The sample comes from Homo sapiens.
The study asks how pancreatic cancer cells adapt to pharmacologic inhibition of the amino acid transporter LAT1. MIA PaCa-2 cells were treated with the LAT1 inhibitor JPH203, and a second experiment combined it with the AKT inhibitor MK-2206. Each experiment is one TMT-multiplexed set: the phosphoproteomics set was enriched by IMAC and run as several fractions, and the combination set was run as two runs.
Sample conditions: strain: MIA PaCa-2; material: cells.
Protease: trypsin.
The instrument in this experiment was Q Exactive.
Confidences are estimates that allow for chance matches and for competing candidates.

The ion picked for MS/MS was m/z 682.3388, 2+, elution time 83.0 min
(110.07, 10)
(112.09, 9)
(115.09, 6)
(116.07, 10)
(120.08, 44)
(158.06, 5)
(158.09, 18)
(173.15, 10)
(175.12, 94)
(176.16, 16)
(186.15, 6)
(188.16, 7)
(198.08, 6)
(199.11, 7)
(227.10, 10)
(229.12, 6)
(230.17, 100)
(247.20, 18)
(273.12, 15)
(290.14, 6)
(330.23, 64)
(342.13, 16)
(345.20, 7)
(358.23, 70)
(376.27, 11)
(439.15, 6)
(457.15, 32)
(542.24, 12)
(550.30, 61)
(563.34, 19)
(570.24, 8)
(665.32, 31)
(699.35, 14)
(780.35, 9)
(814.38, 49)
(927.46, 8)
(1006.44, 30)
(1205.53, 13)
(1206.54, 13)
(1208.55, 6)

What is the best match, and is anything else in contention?
- (tmt)-QPEDDLFDR, 0.99

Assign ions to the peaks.
230.17 whole tag | 175.12 y1 | 358.23 b1 | 330.23 a1 | 550.30 y4 | 814.38 b5 | 120.08 immonium F | 457.15 int PEDD | 665.32 y5 | 1006.44 y8 | 158.09 y1-NH3 | 342.13 int PED | 273.12 y2-NH3 | 699.35 b4 | 227.10 int PE | 780.35 y6 | 112.09 immonium R-NH3 | 570.24 int PEDDL | 927.46 b6 | 199.11 int PE-CO | 229.12 int DL | 290.14 y2

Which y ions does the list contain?
y1, y2, y4, y5, y6 and y8.

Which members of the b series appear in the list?
b1, b4, b5 and b6.